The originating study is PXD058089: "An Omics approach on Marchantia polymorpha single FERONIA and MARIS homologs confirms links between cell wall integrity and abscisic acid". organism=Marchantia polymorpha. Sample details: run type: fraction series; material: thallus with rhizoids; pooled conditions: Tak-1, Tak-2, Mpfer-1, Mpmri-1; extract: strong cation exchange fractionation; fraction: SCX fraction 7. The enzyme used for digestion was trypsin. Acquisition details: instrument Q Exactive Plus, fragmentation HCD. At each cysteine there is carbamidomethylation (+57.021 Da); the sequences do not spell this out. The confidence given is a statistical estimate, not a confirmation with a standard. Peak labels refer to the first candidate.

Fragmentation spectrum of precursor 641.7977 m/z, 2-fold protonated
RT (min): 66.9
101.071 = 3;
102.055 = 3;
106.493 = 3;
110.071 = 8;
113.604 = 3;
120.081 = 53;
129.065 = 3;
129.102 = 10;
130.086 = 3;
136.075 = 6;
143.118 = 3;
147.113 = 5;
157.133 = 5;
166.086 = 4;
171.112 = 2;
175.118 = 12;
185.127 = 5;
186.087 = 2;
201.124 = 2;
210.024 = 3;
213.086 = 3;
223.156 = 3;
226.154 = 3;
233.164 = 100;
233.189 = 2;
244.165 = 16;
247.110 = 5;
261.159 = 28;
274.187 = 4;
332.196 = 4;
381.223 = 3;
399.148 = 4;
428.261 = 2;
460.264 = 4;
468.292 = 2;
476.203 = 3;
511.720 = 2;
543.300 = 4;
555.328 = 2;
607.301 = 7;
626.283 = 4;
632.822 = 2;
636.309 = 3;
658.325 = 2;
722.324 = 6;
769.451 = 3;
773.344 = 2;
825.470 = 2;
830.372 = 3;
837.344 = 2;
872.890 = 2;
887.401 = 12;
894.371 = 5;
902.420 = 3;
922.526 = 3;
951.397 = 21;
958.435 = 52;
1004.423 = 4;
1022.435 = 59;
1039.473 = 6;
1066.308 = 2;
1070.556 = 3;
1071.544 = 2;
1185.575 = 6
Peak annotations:
- 175.118: y1
- 274.187: y2
- 460.264: y3
- 607.301: y4
- 722.324: y5
- 894.371: y7
- 951.397: y8
- 476.203: y8²⁺
- 1022.435: y9
- 511.720: y9²⁺
- 261.159: b2
- 332.196: b3
- 543.300: y4-CH4SO
- 658.325: y5-CH4SO
- 830.372: y7-CH4SO
- 887.401: y8-CH4SO
- 958.435: y9-CH4SO
- 1004.423: y9-H2O
- 233.164: a2
- 101.071: int(AG-CO)
- 129.065: int(AG)
- 157.133: int(IA-CO)
- 185.127: int(IA)
- 186.087: int(AGG)
- 120.081: Imm-F
Ranked matches:
- FIAGGDDM[Oxidation]WVR, probability 99%
Precursor error: -0.3 ppm | Share of listed intensity explained: 73% | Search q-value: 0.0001 | From protein: Serine-threonine kinase receptor-associated protein (AXG93_868s1270, A0A176VK06) | Location: 242-252